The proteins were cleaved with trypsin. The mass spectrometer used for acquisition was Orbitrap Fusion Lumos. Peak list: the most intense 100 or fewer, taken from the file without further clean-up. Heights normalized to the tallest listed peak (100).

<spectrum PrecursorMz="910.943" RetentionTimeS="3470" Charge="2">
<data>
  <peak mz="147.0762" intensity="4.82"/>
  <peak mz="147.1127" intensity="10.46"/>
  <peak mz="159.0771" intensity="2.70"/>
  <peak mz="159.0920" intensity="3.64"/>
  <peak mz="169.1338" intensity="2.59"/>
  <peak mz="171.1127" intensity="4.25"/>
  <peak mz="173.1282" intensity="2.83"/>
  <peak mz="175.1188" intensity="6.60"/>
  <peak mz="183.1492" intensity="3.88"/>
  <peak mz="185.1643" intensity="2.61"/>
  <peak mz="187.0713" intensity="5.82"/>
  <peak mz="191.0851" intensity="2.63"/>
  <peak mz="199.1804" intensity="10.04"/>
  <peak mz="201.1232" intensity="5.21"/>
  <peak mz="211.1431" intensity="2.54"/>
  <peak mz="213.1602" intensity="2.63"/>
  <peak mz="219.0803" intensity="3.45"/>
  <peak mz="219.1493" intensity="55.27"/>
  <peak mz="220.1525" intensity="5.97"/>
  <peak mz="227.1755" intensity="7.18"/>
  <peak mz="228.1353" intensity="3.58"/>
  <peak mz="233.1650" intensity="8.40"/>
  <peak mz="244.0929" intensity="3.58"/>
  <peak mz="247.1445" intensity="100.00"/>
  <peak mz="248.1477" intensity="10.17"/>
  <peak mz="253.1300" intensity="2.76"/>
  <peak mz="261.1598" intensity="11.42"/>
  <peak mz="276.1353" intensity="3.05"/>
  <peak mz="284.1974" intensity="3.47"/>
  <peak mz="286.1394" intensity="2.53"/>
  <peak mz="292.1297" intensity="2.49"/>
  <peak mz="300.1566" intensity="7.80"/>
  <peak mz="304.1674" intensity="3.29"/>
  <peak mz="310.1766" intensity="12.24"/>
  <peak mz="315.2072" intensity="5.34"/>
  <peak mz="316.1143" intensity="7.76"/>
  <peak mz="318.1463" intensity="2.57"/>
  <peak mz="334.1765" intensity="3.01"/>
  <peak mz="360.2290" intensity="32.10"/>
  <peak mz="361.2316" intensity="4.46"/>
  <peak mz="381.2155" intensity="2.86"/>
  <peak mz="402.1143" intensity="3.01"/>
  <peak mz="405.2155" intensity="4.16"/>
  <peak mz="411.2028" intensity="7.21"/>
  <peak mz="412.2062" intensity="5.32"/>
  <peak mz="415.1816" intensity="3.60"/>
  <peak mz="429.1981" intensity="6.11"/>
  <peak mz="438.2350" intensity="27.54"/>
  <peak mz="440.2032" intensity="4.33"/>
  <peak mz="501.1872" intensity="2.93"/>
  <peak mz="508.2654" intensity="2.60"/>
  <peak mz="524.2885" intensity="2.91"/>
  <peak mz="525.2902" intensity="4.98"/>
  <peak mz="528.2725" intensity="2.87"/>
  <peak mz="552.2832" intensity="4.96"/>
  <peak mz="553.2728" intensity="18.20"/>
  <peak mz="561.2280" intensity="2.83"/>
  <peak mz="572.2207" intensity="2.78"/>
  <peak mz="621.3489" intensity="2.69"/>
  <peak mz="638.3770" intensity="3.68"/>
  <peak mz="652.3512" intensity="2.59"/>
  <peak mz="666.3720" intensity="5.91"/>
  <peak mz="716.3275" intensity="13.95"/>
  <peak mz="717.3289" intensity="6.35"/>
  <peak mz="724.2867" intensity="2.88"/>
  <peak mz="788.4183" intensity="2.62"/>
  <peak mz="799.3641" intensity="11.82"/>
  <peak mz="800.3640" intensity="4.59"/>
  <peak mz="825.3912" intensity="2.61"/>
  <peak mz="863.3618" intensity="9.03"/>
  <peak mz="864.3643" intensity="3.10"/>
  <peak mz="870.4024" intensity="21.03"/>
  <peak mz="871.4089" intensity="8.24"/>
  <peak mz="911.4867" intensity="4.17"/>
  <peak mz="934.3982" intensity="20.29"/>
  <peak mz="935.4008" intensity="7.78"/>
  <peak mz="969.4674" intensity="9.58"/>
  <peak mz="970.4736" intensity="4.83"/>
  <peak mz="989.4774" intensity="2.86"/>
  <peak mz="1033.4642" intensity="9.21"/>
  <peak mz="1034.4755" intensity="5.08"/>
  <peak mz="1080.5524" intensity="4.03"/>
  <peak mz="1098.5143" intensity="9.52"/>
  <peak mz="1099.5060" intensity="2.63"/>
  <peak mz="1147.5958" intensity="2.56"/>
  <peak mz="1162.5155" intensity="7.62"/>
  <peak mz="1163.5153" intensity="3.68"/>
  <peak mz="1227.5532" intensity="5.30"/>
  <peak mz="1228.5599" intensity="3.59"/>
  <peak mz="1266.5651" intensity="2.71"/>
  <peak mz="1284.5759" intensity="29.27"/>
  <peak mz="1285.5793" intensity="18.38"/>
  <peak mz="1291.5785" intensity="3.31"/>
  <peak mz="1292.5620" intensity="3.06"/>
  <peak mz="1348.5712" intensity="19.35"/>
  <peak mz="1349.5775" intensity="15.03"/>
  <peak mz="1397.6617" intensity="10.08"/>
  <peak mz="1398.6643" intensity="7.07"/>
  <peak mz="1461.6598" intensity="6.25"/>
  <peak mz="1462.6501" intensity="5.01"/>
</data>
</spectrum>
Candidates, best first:
1. VFLLGEEVAM[Oxidation]YDGAYK (almost certain)
Mods: oxidation on M10; Chemical formula: C84H125N17O26S; Calculated monoisotopic mass: 1819.8702 Da; Order not shown by the fragments: V1-F2, G5-E6, Y11-D12
Assignments:
  147.1127 y1+
  310.1766 y2+
  381.2155 y3+
  438.2350 y4+
  716.3275 y6+
  863.3618 y7+
  934.3982 y8+
  1033.4642 y9+
  1162.5155 y10+
  1348.5712 y12+
  1461.6598 y13+
  247.1445 b2+
  360.2290 b3+
  788.4183 b7+
  799.3641 y7-CH4SO+
  870.4024 y8-CH4SO+
  969.4674 y9-CH4SO+
  1098.5143 y10-CH4SO+
  1227.5532 y11-CH4SO+
  1284.5759 y12-CH4SO+
  1397.6617 y13-CH4SO+
  219.1493 a2+
  159.0771 internal GE-CO
  171.1127 internal LG
  187.0713 internal GE
  191.0851 internal AM[Oxidation]-CO
  199.1804 internal LL-CO
  219.0803 internal AM[Oxidation]
  227.1755 internal LL
  233.1650 internal FL-CO
  244.0929 internal DGA
  261.1598 internal FL
  284.1974 internal LLG
  292.1297 internal GAY
  300.1566 internal LGE
  316.1143 internal GEE
  318.1463 internal VAM[Oxidation]
  415.1816 internal GEEV
  429.1981 internal LGEE
  220.1525 a2+ 13C
  248.1477 b2+ 13C
  361.2316 b3+ 13C
  717.3289 y6+ 13C
  800.3640 y7-CH4SO+ 13C
  864.3643 y7+ 13C
  871.4089 y8-CH4SO+ 13C
  935.4008 y8+ 13C
  970.4736 y9-CH4SO+ 13C
  1034.4755 y9+ 13C
  1163.5153 y10+ 13C
  1228.5599 y11-CH4SO+ 13C
  1285.5793 y12-CH4SO+ 13C
  1349.5775 y12+ 13C
  1398.6643 y13-CH4SO+ 13C